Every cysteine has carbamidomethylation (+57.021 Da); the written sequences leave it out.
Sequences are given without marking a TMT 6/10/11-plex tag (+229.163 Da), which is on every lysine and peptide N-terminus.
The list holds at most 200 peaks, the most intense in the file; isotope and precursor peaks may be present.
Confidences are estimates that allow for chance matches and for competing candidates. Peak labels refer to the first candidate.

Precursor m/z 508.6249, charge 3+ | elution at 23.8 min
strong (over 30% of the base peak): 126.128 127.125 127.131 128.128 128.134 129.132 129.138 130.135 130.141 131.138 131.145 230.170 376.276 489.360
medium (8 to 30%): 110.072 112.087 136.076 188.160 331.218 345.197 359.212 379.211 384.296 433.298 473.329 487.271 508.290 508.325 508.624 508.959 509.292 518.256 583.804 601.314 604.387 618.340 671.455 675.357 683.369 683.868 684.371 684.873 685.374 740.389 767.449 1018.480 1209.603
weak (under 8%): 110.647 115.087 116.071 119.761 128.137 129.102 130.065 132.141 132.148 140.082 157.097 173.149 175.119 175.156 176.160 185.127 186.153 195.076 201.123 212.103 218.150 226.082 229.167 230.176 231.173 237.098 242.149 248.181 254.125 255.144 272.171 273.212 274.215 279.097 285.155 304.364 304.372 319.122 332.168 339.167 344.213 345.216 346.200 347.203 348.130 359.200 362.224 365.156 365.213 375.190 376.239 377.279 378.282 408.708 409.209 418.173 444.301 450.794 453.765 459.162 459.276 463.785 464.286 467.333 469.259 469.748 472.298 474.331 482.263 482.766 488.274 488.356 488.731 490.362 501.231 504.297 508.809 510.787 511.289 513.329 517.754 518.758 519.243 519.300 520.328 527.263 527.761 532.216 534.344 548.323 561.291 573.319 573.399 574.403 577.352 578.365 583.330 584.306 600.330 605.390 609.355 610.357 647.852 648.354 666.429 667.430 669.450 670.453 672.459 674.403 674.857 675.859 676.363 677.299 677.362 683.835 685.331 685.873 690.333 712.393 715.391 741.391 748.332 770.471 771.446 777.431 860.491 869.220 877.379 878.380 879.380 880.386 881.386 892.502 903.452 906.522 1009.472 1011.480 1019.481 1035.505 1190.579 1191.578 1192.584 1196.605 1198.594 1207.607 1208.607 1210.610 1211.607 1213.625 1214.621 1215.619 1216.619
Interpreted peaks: 376.276 y1 +K; 489.360 y2 +L; 604.387 y3 +D; 767.449 y4 +Y; 519.300 y6++ +NR; 583.330 y7++ +Q; 359.212 b1 +E; 487.271 b2 +Q; 601.314 b3 +N; 379.211 b4++ +R; 1035.505 b6 +YD; 518.256 b6++; 906.522 y5-NH3; 453.765 y5-NH3++; 510.787 y6-NH3++; 469.259 b2-H2O; 740.389 b4-NH3; 903.452 b5-NH3; 1018.480 b6-NH3; 331.218 a1; 459.276 a2; 573.319 a3; 508.624 parent+++; 112.087 Imm-R-NH3; 136.076 Imm-Y; 230.170 whole tag; 126.128 reporter ion; 127.125 reporter ion; 127.131 reporter ion; 128.128 reporter ion; 128.134 reporter ion; 128.137 reporter ion; 129.132 reporter ion; 129.138 reporter ion; 130.135 reporter ion; 130.141 reporter ion; 131.138 reporter ion; 131.145 reporter ion; 132.141 reporter ion isotope; 132.148 reporter ion isotope; 231.173 whole tag isotope; 377.279 y1 isotope; 378.282 y1 2nd isotope; 488.274 b2 isotope; 490.362 y2 isotope; 508.959 parent+++ isotope; 511.289 y6-NH3++ isotope; 518.758 b6++ isotope; 605.390 y3 isotope; 741.391 b4-NH3 isotope; 1019.481 b6-NH3 isotope
Possible identities:
#1 EQNRYDLK, 99%
PTMs: only the fixed ones | Formula: C61[13C]8H112N16[15N]2O20 | Theoretical neutral mass: 1522.8509 Da | Intensity explained: 68% | Protein: Gamma-adducin (ADD3, Q9UEY8) | Residues: 510-517 | Measured neutral mass: 1522.853 Da | Order not fixed by the main ion series: none

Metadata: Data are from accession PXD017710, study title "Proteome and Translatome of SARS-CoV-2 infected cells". Derived from Homo sapiens. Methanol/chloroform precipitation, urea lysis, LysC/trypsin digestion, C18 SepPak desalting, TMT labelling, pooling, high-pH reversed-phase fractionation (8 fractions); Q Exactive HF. Sample conditions: run type: fraction series; material: cells; fraction: 3. Enzyme: trypsin. Mass spectrometer Q Exactive HF, fragmentation HCD.